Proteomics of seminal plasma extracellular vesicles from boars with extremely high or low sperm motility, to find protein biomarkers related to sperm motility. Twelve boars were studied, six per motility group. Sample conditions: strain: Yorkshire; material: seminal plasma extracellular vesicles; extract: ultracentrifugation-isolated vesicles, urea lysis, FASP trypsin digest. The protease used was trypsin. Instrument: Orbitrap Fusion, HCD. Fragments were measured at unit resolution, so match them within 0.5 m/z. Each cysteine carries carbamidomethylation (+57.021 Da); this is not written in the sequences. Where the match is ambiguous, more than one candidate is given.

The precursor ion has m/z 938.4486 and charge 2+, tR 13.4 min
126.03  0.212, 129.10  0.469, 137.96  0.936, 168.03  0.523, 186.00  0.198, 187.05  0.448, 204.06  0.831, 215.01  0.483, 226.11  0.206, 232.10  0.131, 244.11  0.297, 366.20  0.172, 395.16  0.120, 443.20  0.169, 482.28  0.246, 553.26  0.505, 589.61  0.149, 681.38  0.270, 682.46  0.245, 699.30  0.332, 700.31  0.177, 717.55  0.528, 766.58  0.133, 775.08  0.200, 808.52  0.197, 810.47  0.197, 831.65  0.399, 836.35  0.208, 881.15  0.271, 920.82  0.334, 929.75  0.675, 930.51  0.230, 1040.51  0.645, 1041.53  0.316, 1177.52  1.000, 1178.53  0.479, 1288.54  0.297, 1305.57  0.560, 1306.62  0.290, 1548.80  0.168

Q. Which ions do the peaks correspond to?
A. 232.10 y2 | 395.16 y3 | 482.28 y4 | 553.26 y5 | 810.47 y7 | 1040.51 y9 | 1177.52 y10 | 1305.57 y11 | 717.55 y12++ | 1548.80 y13 | 775.08 y13++ | 831.65 y14++ | 881.15 y15++ | 215.01 b2 | 443.20 b4 | 699.30 b6 | 836.35 b7 | 1288.54 y11-NH3 | 681.38 b6-H2O | 187.05 a2 | 808.52 a7 | 929.75 prec-H2O++ | 700.31 b6 13C | 1041.53 y9 13C | 1178.53 y10 13C

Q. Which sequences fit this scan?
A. DVIDKQHTEQEASYGR (prob. 99%)

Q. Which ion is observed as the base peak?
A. The peak at m/z 1177.52 is y10: the last 10 residues (HTEQEASYGR), charge 1+.

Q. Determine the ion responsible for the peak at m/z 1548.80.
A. m/z 1548.80 is labelled y13, which refers to the last 13 residues (DKQHTEQEASYGR), charge 1+.